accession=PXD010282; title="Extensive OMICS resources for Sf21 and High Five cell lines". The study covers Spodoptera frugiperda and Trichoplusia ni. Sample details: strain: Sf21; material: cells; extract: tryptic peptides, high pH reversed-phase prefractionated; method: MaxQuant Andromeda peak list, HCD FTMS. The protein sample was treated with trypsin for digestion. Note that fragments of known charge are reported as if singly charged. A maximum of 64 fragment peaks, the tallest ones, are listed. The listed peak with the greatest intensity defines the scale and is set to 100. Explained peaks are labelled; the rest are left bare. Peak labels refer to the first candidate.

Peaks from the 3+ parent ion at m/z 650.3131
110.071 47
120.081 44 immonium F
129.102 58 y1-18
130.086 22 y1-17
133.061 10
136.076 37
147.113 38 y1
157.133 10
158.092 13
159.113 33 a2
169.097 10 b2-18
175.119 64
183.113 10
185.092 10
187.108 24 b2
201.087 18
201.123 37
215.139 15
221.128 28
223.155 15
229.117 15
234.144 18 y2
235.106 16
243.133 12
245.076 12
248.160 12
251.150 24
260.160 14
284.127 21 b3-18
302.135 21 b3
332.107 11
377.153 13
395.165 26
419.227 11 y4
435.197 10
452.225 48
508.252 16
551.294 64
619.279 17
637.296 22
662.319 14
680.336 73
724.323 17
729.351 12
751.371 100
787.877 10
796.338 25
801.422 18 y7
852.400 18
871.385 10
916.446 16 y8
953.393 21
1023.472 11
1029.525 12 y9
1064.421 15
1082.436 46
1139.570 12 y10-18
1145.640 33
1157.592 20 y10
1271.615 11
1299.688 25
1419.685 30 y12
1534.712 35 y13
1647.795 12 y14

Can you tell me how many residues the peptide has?
17 residues.

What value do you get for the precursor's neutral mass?
M = (m/z − 1.00728) × 3 = 1947.917 Da.

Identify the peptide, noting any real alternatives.
VSDIDFDQIDRPEGQSK (99%)